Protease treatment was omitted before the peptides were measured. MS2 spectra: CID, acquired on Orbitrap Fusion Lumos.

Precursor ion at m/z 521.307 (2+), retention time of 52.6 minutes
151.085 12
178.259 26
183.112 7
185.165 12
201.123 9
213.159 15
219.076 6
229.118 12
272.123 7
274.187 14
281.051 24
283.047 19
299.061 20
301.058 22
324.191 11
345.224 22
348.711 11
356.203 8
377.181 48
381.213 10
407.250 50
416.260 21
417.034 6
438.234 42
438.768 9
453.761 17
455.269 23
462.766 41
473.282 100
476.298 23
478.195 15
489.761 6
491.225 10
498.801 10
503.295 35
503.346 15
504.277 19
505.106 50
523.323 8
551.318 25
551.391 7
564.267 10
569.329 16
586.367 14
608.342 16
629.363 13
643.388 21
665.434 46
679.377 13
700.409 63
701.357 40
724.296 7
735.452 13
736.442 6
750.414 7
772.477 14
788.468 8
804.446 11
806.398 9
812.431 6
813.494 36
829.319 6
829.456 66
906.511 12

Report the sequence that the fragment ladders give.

The precursor at m/z 521.307 with charge 2+ has a neutral mass of 1040.599 Da.

y ladder, read from the C-terminal end, beginning with water plus a proton (19.018):
y2 274.187: +255.169 = maybe R + V; order not shown
y3 345.224: +71.037 = A
y4 416.260: +71.036 = A
y5 473.282: +57.022 = G
y6 586.367: +113.085 = L/I
y7 643.388: +57.021 = G
y8 700.409: +57.021 = G
y9 813.494: +113.085 = L/I
From the last y ion up to MH+: 228.11 = maybe D + L/I, or E + V, or M + P; order not shown

b ladder from the N-terminus, baseline proton = 1.007:
b2 229.118: +228.111 = maybe D + L/I, or E + V, or M + P; order not shown
b ion 569.329: +340.211 = residues left unassigned

Result: {228.111}LGGLGAA{255.169}, incomplete where a mass is shown. Mass does not tell L from I, so L stands for either.

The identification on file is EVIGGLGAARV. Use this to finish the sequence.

228.111: EV, 228.111 by calculation
255.169: RV, 255.170 by calculation
Total: 1040.598 Da calculated, 1040.599 Da from the precursor.

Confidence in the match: confident, 99%
What each peak is:
mz,ion
201.123,a(2)
229.118,b(2)
274.187,y(2)
324.191,b(3)-H2O
345.224,y(3)
356.203,GAAR internal
381.213,b(4)-H2O
407.250,y(9)(2+)
416.260,y(4)
438.234,b(5)-H2O
453.761,b(10)-H2O(2+)
462.766,b(10)(2+)
473.282,y(5)
551.318,b(6)-H2O
569.329,b(6)
586.367,y(6)
608.342,b(7)-H2O
643.388,y(7)
679.377,b(8)-H2O
700.409,y(8)
750.414,b(9)-H2O
813.494,y(9)
906.511,b(10)-H2O
Likely interfering peptide: IVKPLNPNF (2+, m/z 521.31): b(2) 213.159, y(3) 377.181, y(4) 491.225, b(5) 551.391, b(6) 665.434, y(6) 701.357, y(7) 829.456